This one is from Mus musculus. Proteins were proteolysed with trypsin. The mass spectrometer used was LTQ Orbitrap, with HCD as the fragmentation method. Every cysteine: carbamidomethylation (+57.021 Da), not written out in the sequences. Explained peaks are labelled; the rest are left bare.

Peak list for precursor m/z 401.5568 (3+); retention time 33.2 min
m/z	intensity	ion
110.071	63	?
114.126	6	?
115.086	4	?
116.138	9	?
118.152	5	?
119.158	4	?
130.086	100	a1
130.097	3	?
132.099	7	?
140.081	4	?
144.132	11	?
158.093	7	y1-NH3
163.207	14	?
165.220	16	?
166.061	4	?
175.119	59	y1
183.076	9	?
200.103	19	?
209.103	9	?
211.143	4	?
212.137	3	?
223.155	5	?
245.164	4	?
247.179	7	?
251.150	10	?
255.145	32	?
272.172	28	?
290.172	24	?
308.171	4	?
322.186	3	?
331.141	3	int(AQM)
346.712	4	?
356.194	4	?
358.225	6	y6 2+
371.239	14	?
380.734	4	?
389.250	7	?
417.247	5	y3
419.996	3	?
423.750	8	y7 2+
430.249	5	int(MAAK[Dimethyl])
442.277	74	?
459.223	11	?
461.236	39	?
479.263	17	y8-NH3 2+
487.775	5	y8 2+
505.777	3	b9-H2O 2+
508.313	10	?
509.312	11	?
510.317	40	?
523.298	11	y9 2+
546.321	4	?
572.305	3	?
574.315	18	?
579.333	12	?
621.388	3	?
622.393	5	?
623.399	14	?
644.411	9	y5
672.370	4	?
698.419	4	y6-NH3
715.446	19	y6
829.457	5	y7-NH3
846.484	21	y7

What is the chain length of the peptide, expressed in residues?
Residue count: 10.

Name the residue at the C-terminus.
Residue: arginine (R).

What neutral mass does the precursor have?
The neutral mass is 1201.649 Da, from (m/z − 1.00728) × 3.

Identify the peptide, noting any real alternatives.
[Dimethyl]-EAQMAAK[Dimethyl]LER (prob. 0.90)

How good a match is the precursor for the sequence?
Calc. m/z 401.5569, error -0.3 ppm.

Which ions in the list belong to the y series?
y1, y3, y5, y6, y7, y8 and y9.